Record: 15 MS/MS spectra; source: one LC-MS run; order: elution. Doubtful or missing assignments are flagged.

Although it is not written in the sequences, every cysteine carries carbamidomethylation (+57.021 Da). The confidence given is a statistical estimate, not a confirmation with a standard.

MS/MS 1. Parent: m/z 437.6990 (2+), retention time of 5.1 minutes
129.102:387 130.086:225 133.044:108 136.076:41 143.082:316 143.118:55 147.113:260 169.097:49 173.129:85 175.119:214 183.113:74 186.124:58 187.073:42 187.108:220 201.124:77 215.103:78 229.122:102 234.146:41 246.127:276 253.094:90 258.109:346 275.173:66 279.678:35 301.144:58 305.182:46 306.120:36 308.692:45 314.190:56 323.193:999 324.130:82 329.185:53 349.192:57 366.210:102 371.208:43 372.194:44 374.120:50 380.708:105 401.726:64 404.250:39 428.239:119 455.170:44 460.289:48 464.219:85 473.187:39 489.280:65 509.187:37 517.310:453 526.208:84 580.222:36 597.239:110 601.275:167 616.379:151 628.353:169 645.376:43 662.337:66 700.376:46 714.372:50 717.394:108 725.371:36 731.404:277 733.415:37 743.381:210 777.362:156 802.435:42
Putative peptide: CLHDAMK 0.99
Peak assignments:
129.102 387 y(1)-H2O
130.086 225 y(1)-NH3
133.044 108 a(1)
136.076 41 n/a
143.082 316 n/a
143.118 55 n/a
147.113 260 y(1)
169.097 49 n/a
173.129 85 n/a
175.119 214 n/a
183.113 74 n/a
186.124 58 n/a
187.073 42 n/a
187.108 220 n/a
201.124 77 n/a
215.103 78 n/a
229.122 102 n/a
234.146 41 n/a
246.127 276 a(2)
253.094 90 n/a
258.109 346 n/a
275.173 66 n/a
279.678 35 n/a
301.144 58 y(5)(2+)
305.182 46 n/a
306.120 36 n/a
308.692 45 n/a
314.190 56 n/a
323.193 999 n/a
324.130 82 n/a
329.185 53 n/a
349.192 57 y(3)
366.210 102 n/a
371.208 43 n/a
372.194 44 n/a
374.120 50 n/a
380.708 105 n/a
401.726 64 n/a
404.250 39 n/a
428.239 119 n/a
455.170 44 n/a
460.289 48 n/a
464.219 85 y(4)
473.187 39 n/a
489.280 65 n/a
509.187 37 n/a
517.310 453 n/a
526.208 84 b(4)
580.222 36 n/a
597.239 110 b(5)
601.275 167 y(5)
616.379 151 n/a
628.353 169 n/a
645.376 43 n/a
662.337 66 n/a
700.376 46 n/a
714.372 50 y(6)
717.394 108 n/a
725.371 36 n/a
731.404 277 n/a
733.415 37 n/a
743.381 210 n/a
777.362 156 n/a
802.435 42 n/a

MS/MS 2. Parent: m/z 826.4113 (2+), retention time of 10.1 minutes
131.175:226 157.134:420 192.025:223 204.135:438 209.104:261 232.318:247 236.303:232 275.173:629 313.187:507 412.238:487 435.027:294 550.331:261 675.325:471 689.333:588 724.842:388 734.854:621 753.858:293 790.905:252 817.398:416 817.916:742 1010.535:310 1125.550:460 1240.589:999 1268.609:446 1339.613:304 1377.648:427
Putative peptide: AIQAGNGIRDEDHAGK 0.90
Peak assignments:
131.175 226 n/a
157.134 420 a(2)
192.025 223 n/a
204.135 438 y(2)
209.104 261 internal HA
232.318 247 n/a
236.303 232 n/a
275.173 629 y(3)
313.187 507 b(3)
412.238 487 y(4)
435.027 294 n/a
550.331 261 n/a
675.325 471 n/a
689.333 588 b(13)(2+)
724.842 388 b(14)(2+)
734.854 621 n/a
753.858 293 n/a
790.905 252 y(15)(2+)
817.398 416 p-H2O(2+)
817.916 742 n/a
1010.535 310 n/a
1125.550 460 b(11)
1240.589 999 b(12)
1268.609 446 y(12)
1339.613 304 y(13)
1377.648 427 b(13)

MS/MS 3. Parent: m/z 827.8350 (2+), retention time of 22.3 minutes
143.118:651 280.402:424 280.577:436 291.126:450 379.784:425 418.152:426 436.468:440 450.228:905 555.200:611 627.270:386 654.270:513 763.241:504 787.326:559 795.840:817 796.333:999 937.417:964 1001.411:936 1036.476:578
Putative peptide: DMGNHVSMM[+15.9949]ADSTSR 0.30 or DMGNHVSM[+15.9949]MADSTSR 0.30
The fragments leave the site open.
Peak assignments (top candidate):
143.118 651 n/a
280.402 424 n/a
280.577 436 n/a
291.126 450 n/a
379.784 425 n/a
418.152 426 n/a
436.468 440 n/a
450.228 905 y(4)
555.200 611 b(5)
627.270 386 n/a
654.270 513 b(6)
763.241 504 n/a
787.326 559 n/a
795.840 817 p-CH4SO(2+)
796.333 999 n/a
937.417 964 n/a
1001.411 936 y(9)
1036.476 578 y(10)-CH4SO

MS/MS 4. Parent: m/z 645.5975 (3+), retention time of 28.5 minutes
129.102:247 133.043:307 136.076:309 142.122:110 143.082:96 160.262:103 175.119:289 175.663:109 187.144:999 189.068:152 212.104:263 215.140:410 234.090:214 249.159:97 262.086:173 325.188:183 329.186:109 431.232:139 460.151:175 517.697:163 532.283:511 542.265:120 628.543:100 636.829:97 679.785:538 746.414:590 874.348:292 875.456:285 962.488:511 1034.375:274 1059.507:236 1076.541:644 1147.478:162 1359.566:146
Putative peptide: CTESVPNLCGCDHTER 0.90
Peak assignments:
129.102 247 n/a
133.043 307 a(1)
136.076 309 n/a
142.122 110 n/a
143.082 96 n/a
160.262 103 n/a
175.119 289 y(1)
175.663 109 n/a
187.144 999 n/a
189.068 152 n/a
212.104 263 n/a
215.140 410 n/a
234.090 214 a(2)
249.159 97 n/a
262.086 173 b(2)
325.188 183 internal PNL
329.186 109 n/a
431.232 139 n/a
460.151 175 b(4)-H2O
517.697 163 y(8)(2+)
532.283 511 n/a
542.265 120 y(4)
628.543 100 n/a
636.829 97 n/a
679.785 538 y(11)(2+)
746.414 590 n/a
874.348 292 y(7)
875.456 285 n/a
962.488 511 n/a
1034.375 274 y(8)
1059.507 236 n/a
1076.541 644 n/a
1147.478 162 y(9)
1359.566 146 n/a

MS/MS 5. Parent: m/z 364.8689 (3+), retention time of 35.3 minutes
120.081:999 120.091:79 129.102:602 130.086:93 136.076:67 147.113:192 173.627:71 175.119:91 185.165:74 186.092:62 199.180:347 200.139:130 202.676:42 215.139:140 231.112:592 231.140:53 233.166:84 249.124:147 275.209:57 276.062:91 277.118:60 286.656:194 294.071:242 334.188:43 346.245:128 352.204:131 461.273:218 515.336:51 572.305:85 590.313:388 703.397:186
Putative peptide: EFLLEDAKK 0.99
Peak assignments:
120.081 999 immonium F
120.091 79 n/a
129.102 602 y(1)-H2O
130.086 93 y(1)-NH3
136.076 67 n/a
147.113 192 y(1)
173.627 71 y(3)(2+)
175.119 91 n/a
185.165 74 n/a
186.092 62 n/a
199.180 347 n/a
200.139 130 internal AK
202.676 42 n/a
215.139 140 n/a
231.112 592 n/a
231.140 53 y(4)(2+)
233.166 84 n/a
249.124 147 a(2)
275.209 57 y(2)
276.062 91 n/a
277.118 60 b(2)
286.656 194 y(5)-H2O(2+)
294.071 242 n/a
334.188 43 n/a
346.245 128 y(3)
352.204 131 y(6)(2+)
461.273 218 y(4)
515.336 51 n/a
572.305 85 y(5)-H2O
590.313 388 y(5)
703.397 186 y(6)

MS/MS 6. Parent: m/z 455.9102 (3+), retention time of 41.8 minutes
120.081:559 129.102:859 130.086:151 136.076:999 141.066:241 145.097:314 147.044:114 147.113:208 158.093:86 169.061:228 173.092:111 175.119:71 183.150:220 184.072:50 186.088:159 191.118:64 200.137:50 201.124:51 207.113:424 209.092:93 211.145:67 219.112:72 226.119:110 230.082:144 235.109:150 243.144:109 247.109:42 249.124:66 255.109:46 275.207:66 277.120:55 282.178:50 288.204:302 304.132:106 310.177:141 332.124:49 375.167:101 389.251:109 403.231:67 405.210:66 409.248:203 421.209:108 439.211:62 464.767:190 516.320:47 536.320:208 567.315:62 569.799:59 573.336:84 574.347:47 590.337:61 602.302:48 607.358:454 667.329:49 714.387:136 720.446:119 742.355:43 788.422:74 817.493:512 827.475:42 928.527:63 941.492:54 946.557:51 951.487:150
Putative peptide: ANSFEPIAFNKK 0.99
Peak assignments:
120.081 559 immonium F
129.102 859 y(1)-H2O
130.086 151 y(1)-NH3
136.076 999 n/a
141.066 241 n/a
145.097 314 n/a
147.044 114 n/a
147.113 208 y(1)
158.093 86 a(2)
169.061 228 b(2)-NH3
173.092 111 n/a
175.119 71 n/a
183.150 220 n/a
184.072 50 n/a
186.088 159 b(2)
191.118 64 n/a
200.137 50 n/a
201.124 51 n/a
207.113 424 n/a
209.092 93 n/a
211.145 67 n/a
219.112 72 n/a
226.119 110 n/a
230.082 144 n/a
235.109 150 n/a
243.144 109 n/a
247.109 42 n/a
249.124 66 n/a
255.109 46 b(3)-H2O
275.207 66 y(2)
277.120 55 n/a
282.178 50 n/a
288.204 302 n/a
304.132 106 n/a
310.177 141 n/a
332.124 49 n/a
375.167 101 n/a
389.251 109 y(3)
403.231 67 n/a
405.210 66 n/a
409.248 203 y(7)(2+)
421.209 108 n/a
439.211 62 n/a
464.767 190 y(8)-H2O(2+)
516.320 47 n/a
536.320 208 y(4)
567.315 62 n/a
569.799 59 n/a
573.336 84 n/a
574.347 47 n/a
590.337 61 y(5)-NH3
602.302 48 n/a
607.358 454 y(5)
667.329 49 n/a
714.387 136 n/a
720.446 119 y(6)
742.355 43 n/a
788.422 74 n/a
817.493 512 y(7)
827.475 42 n/a
928.527 63 y(8)-H2O
941.492 54 n/a
946.557 51 n/a
951.487 150 n/a

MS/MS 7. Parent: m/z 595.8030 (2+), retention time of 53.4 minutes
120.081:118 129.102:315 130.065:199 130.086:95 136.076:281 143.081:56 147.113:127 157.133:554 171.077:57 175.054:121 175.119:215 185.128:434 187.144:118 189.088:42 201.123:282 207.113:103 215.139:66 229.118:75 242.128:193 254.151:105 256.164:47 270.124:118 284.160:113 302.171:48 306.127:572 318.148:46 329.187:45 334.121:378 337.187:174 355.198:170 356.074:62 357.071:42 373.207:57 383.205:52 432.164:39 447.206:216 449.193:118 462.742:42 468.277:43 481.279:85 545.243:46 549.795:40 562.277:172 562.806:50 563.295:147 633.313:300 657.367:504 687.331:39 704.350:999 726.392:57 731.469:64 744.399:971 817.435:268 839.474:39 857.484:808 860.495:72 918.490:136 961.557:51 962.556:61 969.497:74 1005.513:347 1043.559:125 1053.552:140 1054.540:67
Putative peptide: M[+15.9949]WLSPNGTIR 0.99
Peak assignments:
120.081 118 n/a
129.102 315 n/a
130.065 199 n/a
130.086 95 n/a
136.076 281 n/a
143.081 56 n/a
147.113 127 n/a
157.133 554 n/a
171.077 57 n/a
175.054 121 n/a
175.119 215 y(1)
185.128 434 n/a
187.144 118 n/a
189.088 42 n/a
201.123 282 n/a
207.113 103 n/a
215.139 66 n/a
229.118 75 n/a
242.128 193 n/a
254.151 105 n/a
256.164 47 n/a
270.124 118 b(2)-CH4SO
284.160 113 n/a
302.171 48 n/a
306.127 572 a(2)
318.148 46 n/a
329.187 45 y(6)(2+)
334.121 378 b(2)
337.187 174 n/a
355.198 170 n/a
356.074 62 n/a
357.071 42 n/a
373.207 57 n/a
383.205 52 b(3)-CH4SO
432.164 39 n/a
447.206 216 b(3)
449.193 118 n/a
462.742 42 n/a
468.277 43 n/a
481.279 85 n/a
545.243 46 n/a
549.795 40 n/a
562.277 172 n/a
562.806 50 n/a
563.295 147 n/a
633.313 300 n/a
657.367 504 y(6)
687.331 39 n/a
704.350 999 n/a
726.392 57 y(7)-H2O
731.469 64 n/a
744.399 971 y(7)
817.435 268 n/a
839.474 39 y(8)-H2O
857.484 808 y(8)
860.495 72 n/a
918.490 136 n/a
961.557 51 n/a
962.556 61 n/a
969.497 74 n/a
1005.513 347 n/a
1043.559 125 y(9)
1053.552 140 n/a
1054.540 67 n/a
Looks chimeric with: ALSTIAALCNR, charge 2, m/z 595.32; its peaks: 185.128 [b(2)]; 373.207 [b(4)]; 449.193 [y(3)]; 562.277 [y(4)]; 633.313 [y(5)]; 704.350 [y(6)]; 817.435 [y(7)]; 1005.513 [y(9)]

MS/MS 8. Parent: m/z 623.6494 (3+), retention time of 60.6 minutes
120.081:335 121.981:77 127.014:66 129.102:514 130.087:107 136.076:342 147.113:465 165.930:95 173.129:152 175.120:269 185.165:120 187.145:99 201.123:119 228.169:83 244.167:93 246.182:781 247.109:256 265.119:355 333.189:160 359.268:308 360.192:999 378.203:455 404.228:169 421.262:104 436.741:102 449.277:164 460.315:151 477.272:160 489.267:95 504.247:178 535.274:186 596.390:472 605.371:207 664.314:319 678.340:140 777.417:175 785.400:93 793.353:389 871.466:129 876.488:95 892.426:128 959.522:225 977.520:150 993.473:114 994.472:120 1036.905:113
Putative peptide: LVAHPCVVTVEEMASAR 0.99
Peak assignments:
120.081 335 n/a
121.981 77 n/a
127.014 66 n/a
129.102 514 n/a
130.087 107 n/a
136.076 342 n/a
147.113 465 n/a
165.930 95 n/a
173.129 152 n/a
175.120 269 y(1)
185.165 120 a(2)
187.145 99 n/a
201.123 119 n/a
228.169 83 n/a
244.167 93 n/a
246.182 781 n/a
247.109 256 n/a
265.119 355 n/a
333.189 160 y(3)
359.268 308 n/a
360.192 999 n/a
378.203 455 n/a
404.228 169 y(4)
421.262 104 b(4)
436.741 102 n/a
449.277 164 n/a
460.315 151 n/a
477.272 160 n/a
489.267 95 b(9)(2+)
504.247 178 n/a
535.274 186 y(5)
596.390 472 n/a
605.371 207 n/a
664.314 319 y(6)
678.340 140 b(6)
777.417 175 b(7)
785.400 93 n/a
793.353 389 y(7)
871.466 129 n/a
876.488 95 b(8)
892.426 128 y(8)
959.522 225 b(9)-H2O
977.520 150 b(9)
993.473 114 y(9)
994.472 120 y(9) 13C
1036.905 113 n/a

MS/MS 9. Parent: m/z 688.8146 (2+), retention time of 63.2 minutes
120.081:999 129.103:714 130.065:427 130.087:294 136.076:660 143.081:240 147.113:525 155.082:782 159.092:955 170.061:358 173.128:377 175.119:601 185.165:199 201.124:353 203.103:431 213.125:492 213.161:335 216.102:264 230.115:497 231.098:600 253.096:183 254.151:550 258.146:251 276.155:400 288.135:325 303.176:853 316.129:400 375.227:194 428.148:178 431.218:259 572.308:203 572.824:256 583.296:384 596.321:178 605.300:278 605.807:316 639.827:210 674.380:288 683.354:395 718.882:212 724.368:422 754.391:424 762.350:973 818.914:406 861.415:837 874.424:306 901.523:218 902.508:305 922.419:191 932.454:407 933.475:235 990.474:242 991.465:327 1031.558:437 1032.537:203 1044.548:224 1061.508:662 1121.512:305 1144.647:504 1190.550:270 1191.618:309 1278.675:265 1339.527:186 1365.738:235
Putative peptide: WEEAVSWADQR 0.99
Peak assignments:
120.081 999 n/a
129.103 714 n/a
130.065 427 n/a
130.087 294 n/a
136.076 660 n/a
143.081 240 n/a
147.113 525 n/a
155.082 782 n/a
159.092 955 immonium W
170.061 358 n/a
173.128 377 n/a
175.119 601 y(1)
185.165 199 n/a
201.124 353 n/a
203.103 431 n/a
213.125 492 n/a
213.161 335 n/a
216.102 264 n/a
230.115 497 n/a
231.098 600 n/a
253.096 183 n/a
254.151 550 n/a
258.146 251 internal AVS
276.155 400 n/a
288.135 325 a(2)
303.176 853 y(2)
316.129 400 b(2)
375.227 194 n/a
428.148 178 n/a
431.218 259 y(7)(2+)
572.308 203 n/a
572.824 256 n/a
583.296 384 n/a
596.321 178 n/a
605.300 278 n/a
605.807 316 n/a
639.827 210 n/a
674.380 288 n/a
683.354 395 n/a
718.882 212 n/a
724.368 422 n/a
754.391 424 n/a
762.350 973 y(6)
818.914 406 n/a
861.415 837 y(7)
874.424 306 n/a
901.523 218 n/a
902.508 305 n/a
922.419 191 n/a
932.454 407 y(8)
933.475 235 n/a
990.474 242 n/a
991.465 327 n/a
1031.558 437 n/a
1032.537 203 n/a
1044.548 224 n/a
1061.508 662 y(9)
1121.512 305 n/a
1144.647 504 n/a
1190.550 270 y(10)
1191.618 309 n/a
1278.675 265 n/a
1339.527 186 n/a
1365.738 235 n/a

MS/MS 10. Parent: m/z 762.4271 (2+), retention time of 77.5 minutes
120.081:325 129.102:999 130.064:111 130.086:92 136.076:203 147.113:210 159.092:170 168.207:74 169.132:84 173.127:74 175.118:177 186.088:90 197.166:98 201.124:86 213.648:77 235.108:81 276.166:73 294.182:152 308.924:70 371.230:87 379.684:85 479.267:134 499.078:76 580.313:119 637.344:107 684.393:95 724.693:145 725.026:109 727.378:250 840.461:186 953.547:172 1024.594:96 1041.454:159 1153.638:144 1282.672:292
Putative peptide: KLEEALLFTGQFK 0.99
Peak assignments:
120.081 325 immonium F
129.102 999 y(1)-H2O
130.064 111 n/a
130.086 92 y(1)-NH3
136.076 203 n/a
147.113 210 y(1)
159.092 170 n/a
168.207 74 n/a
169.132 84 n/a
173.127 74 n/a
175.118 177 n/a
186.088 90 internal GQ
197.166 98 n/a
201.124 86 n/a
213.648 77 n/a
235.108 81 n/a
276.166 73 n/a
294.182 152 y(2)
308.924 70 n/a
371.230 87 b(3)
379.684 85 n/a
479.267 134 y(4)
499.078 76 n/a
580.313 119 y(5)
637.344 107 n/a
684.393 95 b(6)
724.693 145 n/a
725.026 109 n/a
727.378 250 y(6)
840.461 186 y(7)
953.547 172 y(8)
1024.594 96 y(9)
1041.454 159 n/a
1153.638 144 y(10)
1282.672 292 y(11)

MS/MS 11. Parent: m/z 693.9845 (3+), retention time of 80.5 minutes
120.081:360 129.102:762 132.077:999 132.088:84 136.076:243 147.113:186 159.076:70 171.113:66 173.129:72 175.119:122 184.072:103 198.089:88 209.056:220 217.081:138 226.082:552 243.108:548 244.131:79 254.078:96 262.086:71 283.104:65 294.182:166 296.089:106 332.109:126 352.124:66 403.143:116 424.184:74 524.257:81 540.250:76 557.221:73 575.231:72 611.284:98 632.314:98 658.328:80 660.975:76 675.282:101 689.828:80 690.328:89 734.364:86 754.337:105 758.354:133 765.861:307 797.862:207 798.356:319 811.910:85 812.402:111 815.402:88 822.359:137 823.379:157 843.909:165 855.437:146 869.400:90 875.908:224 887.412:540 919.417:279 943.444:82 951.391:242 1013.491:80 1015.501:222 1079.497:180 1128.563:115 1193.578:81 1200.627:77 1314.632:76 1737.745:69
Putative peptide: NQSGVSEDALKEFSM[+15.9949]M[+15.9949]FK 0.99
Peak assignments:
120.081 360 immonium F
129.102 762 y(1)-H2O
132.077 999 n/a
132.088 84 n/a
136.076 243 n/a
147.113 186 y(1)
159.076 70 n/a
171.113 66 n/a
173.129 72 n/a
175.119 122 n/a
184.072 103 n/a
198.089 88 n/a
209.056 220 n/a
217.081 138 n/a
226.082 552 b(2)-NH3
243.108 548 b(2)
244.131 79 internal SGV
254.078 96 n/a
262.086 71 n/a
283.104 65 n/a
294.182 166 y(2)
296.089 106 n/a
332.109 126 internal SED
352.124 66 n/a
403.143 116 n/a
424.184 74 y(3)-NH3
524.257 81 y(4)-CH4SO
540.250 76 y(8)(2+)
557.221 73 n/a
575.231 72 n/a
611.284 98 y(5)-CH4SO
632.314 98 y(10)(2+)
658.328 80 n/a
660.975 76 n/a
675.282 101 y(5)
689.828 80 y(11)(2+)
690.328 89 y(11)(2+) 13C
734.364 86 n/a
754.337 105 y(12)(2+)
758.354 133 y(6)-CH4SO
765.861 307 y(13)-CH4SO(2+)
797.862 207 y(13)(2+)
798.356 319 n/a
811.910 85 n/a
812.402 111 n/a
815.402 88 n/a
822.359 137 y(6)
823.379 157 n/a
843.909 165 y(15)-CH4SO(2+)
855.437 146 n/a
869.400 90 n/a
875.908 224 y(15)(2+)
887.412 540 n/a
919.417 279 y(16)(2+)
943.444 82 n/a
951.391 242 y(7)
1013.491 80 n/a
1015.501 222 y(8)-CH4SO
1079.497 180 y(8)
1128.563 115 n/a
1193.578 81 n/a
1200.627 77 n/a
1314.632 76 n/a
1737.745 69 n/a

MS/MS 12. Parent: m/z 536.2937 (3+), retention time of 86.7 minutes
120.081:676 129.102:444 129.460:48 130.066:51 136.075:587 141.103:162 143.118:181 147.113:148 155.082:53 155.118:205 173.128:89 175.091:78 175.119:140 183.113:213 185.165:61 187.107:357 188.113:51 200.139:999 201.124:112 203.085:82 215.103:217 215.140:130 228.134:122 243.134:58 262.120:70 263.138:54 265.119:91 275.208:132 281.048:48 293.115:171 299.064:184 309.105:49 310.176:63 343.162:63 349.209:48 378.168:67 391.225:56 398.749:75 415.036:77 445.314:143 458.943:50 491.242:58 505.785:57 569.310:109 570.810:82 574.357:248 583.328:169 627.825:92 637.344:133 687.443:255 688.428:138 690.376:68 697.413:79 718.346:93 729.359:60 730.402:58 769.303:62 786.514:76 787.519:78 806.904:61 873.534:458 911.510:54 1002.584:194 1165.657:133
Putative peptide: NIDVYESVLEGLKK 0.99
Peak assignments:
120.081 676 n/a
129.102 444 y(1)-H2O
129.460 48 n/a
130.066 51 n/a
136.075 587 immonium Y
141.103 162 n/a
143.118 181 n/a
147.113 148 y(1)
155.082 53 n/a
155.118 205 n/a
173.128 89 n/a
175.091 78 n/a
175.119 140 n/a
183.113 213 n/a
185.165 61 n/a
187.107 357 n/a
188.113 51 n/a
200.139 999 a(2)
201.124 112 n/a
203.085 82 n/a
215.103 217 n/a
215.140 130 n/a
228.134 122 b(2)
243.134 58 n/a
262.120 70 n/a
263.138 54 n/a
265.119 91 n/a
275.208 132 y(2)
281.048 48 n/a
293.115 171 n/a
299.064 184 n/a
309.105 49 n/a
310.176 63 n/a
343.162 63 b(3)
349.209 48 n/a
378.168 67 internal DVY
391.225 56 n/a
398.749 75 n/a
415.036 77 n/a
445.314 143 y(4)
458.943 50 n/a
491.242 58 n/a
505.785 57 n/a
569.310 109 n/a
570.810 82 n/a
574.357 248 y(5)
583.328 169 y(10)(2+)
627.825 92 n/a
637.344 133 n/a
687.443 255 y(6)
688.428 138 n/a
690.376 68 y(12)(2+)
697.413 79 n/a
718.346 93 n/a
729.359 60 n/a
730.402 58 n/a
769.303 62 n/a
786.514 76 y(7)
787.519 78 n/a
806.904 61 n/a
873.534 458 y(8)
911.510 54 n/a
1002.584 194 y(9)
1165.657 133 y(10)

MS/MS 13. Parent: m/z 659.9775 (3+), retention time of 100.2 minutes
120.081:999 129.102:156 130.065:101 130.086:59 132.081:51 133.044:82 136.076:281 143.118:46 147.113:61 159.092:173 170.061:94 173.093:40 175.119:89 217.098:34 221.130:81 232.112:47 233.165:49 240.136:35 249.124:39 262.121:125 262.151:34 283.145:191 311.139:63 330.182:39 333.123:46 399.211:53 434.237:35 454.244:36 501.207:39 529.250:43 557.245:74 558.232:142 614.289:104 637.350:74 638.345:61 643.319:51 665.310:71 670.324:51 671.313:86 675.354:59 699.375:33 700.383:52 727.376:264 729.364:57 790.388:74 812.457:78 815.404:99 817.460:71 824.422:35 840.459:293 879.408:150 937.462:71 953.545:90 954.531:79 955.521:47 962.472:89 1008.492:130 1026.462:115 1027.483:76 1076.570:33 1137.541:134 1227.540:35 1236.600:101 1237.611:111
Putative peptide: FYTACVVEAFDYLHSR 0.99
Peak assignments:
120.081 999 immonium F
129.102 156 n/a
130.065 101 n/a
130.086 59 n/a
132.081 51 n/a
133.044 82 immonium C(cam)
136.076 281 immonium Y
143.118 46 n/a
147.113 61 n/a
159.092 173 n/a
170.061 94 n/a
173.093 40 n/a
175.119 89 y(1)
217.098 34 n/a
221.130 81 n/a
232.112 47 n/a
233.165 49 n/a
240.136 35 n/a
249.124 39 n/a
262.121 125 n/a
262.151 34 y(2)
283.145 191 a(2)
311.139 63 b(2)
330.182 39 n/a
333.123 46 internal TAC
399.211 53 y(3)
434.237 35 n/a
454.244 36 n/a
501.207 39 n/a
529.250 43 n/a
557.245 74 n/a
558.232 142 n/a
614.289 104 n/a
637.350 74 n/a
638.345 61 n/a
643.319 51 n/a
665.310 71 n/a
670.324 51 n/a
671.313 86 n/a
675.354 59 y(5)
699.375 33 n/a
700.383 52 n/a
727.376 264 n/a
729.364 57 n/a
790.388 74 y(6)
812.457 78 n/a
815.404 99 n/a
817.460 71 n/a
824.422 35 n/a
840.459 293 n/a
879.408 150 n/a
937.462 71 y(7)
953.545 90 n/a
954.531 79 n/a
955.521 47 n/a
962.472 89 n/a
1008.492 130 y(8)
1026.462 115 n/a
1027.483 76 n/a
1076.570 33 n/a
1137.541 134 y(9)
1227.540 35 n/a
1236.600 101 y(10)
1237.611 111 y(10) 13C

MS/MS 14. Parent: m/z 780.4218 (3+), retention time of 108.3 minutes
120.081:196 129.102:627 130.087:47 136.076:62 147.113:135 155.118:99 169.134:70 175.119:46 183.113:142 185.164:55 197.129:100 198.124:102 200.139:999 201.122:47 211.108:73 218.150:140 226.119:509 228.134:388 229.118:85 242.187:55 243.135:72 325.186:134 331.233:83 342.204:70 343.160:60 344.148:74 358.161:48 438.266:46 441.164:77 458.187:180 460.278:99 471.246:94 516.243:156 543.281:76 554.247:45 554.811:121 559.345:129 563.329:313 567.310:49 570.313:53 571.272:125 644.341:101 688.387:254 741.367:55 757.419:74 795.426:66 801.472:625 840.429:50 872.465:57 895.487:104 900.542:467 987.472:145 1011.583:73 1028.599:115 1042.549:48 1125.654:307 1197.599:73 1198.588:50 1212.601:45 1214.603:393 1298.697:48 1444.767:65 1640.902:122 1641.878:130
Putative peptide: NLDDLKPVFGDPQVIEVELAK 0.99
Peak assignments:
120.081 196 immonium F
129.102 627 y(1)-H2O
130.087 47 y(1)-NH3
136.076 62 n/a
147.113 135 y(1)
155.118 99 n/a
169.134 70 internal PV-CO
175.119 46 n/a
183.113 142 n/a
185.164 55 n/a
197.129 100 internal PV
198.124 102 internal PQ-CO
200.139 999 a(2)
201.122 47 y(2)-NH3
211.108 73 b(2)-NH3
218.150 140 y(2)
226.119 509 internal PQ
228.134 388 b(2)
229.118 85 internal LD
242.187 55 internal LK
243.135 72 internal IE
325.186 134 internal PQV
331.233 83 y(3)
342.204 70 internal VIE
343.160 60 b(3)
344.148 74 n/a
358.161 48 internal EVE
438.266 46 n/a
441.164 77 b(4)-NH3
458.187 180 b(4)
460.278 99 y(4)
471.246 94 internal IEVE
516.243 156 internal PVFGD
543.281 76 a(5)
554.247 45 b(5)-NH3
554.811 121 y(10)-NH3(2+)
559.345 129 y(5)
563.329 313 y(10)(2+)
567.310 49 internal PQVIE
570.313 53 n/a
571.272 125 b(5)
644.341 101 n/a
688.387 254 y(6)
741.367 55 n/a
757.419 74 n/a
795.426 66 n/a
801.472 625 y(7)
840.429 50 n/a
872.465 57 n/a
895.487 104 b(8)
900.542 467 y(8)
987.472 145 n/a
1011.583 73 n/a
1028.599 115 y(9)
1042.549 48 b(9)
1125.654 307 y(10)
1197.599 73 n/a
1198.588 50 n/a
1212.601 45 n/a
1214.603 393 b(11)
1298.697 48 n/a
1444.767 65 y(13)
1640.902 122 y(15)
1641.878 130 n/a

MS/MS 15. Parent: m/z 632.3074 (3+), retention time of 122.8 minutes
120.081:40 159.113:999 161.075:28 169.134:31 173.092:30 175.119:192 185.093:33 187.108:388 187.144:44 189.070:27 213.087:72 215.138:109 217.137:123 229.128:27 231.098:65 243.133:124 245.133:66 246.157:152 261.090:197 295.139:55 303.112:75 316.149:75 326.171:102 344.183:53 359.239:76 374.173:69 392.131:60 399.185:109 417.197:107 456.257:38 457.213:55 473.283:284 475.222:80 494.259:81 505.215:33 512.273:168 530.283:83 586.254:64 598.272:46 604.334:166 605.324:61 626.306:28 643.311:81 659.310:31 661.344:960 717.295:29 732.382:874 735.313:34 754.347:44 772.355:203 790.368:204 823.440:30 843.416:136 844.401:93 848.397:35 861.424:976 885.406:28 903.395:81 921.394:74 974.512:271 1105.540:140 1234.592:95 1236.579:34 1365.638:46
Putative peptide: SVETLMEMIEAGMNIAR 0.99
Peak assignments:
120.081 40 n/a
159.113 999 a(2)
161.075 28 internal GM-CO
169.134 31 n/a
173.092 30 n/a
175.119 192 y(1)
185.093 33 n/a
187.108 388 b(2)
187.144 44 internal TL-CO
189.070 27 internal GM
213.087 72 internal ET-H2O
215.138 109 internal TL
217.137 123 internal LM-CO
229.128 27 y(2)-NH3
231.098 65 internal ET
243.133 124 internal IE
245.133 66 internal LM
246.157 152 y(2)
261.090 197 internal ME
295.139 55 n/a
303.112 75 internal GMN
316.149 75 b(3)
326.171 102 internal ETL-H2O
344.183 53 internal ETL
359.239 76 y(3)
374.173 69 internal LME
392.131 60 internal MEM
399.185 109 b(4)-H2O
417.197 107 b(4)
456.257 38 y(4)-NH3
457.213 55 n/a
473.283 284 y(4)
475.222 80 internal ETLM
494.259 81 n/a
505.215 33 internal LMEM
512.273 168 b(5)-H2O
530.283 83 b(5)
586.254 64 n/a
598.272 46 n/a
604.334 166 n/a
605.324 61 n/a
626.306 28 p-H2O(3+)
643.311 81 b(6)-H2O
659.310 31 n/a
661.344 960 y(6)
717.295 29 n/a
732.382 874 y(7)
735.313 34 n/a
754.347 44 n/a
772.355 203 b(7)-H2O
790.368 204 b(7)
823.440 30 n/a
843.416 136 y(8)-H2O
844.401 93 y(8)-NH3
848.397 35 n/a
861.424 976 y(8)
885.406 28 n/a
903.395 81 b(8)-H2O
921.394 74 b(8)
974.512 271 y(9)
1105.540 140 y(10)
1234.592 95 n/a
1236.579 34 n/a
1365.638 46 y(12)

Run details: Digestion: trypsin. Tandem mass spectra were obtained on Q Exactive HF.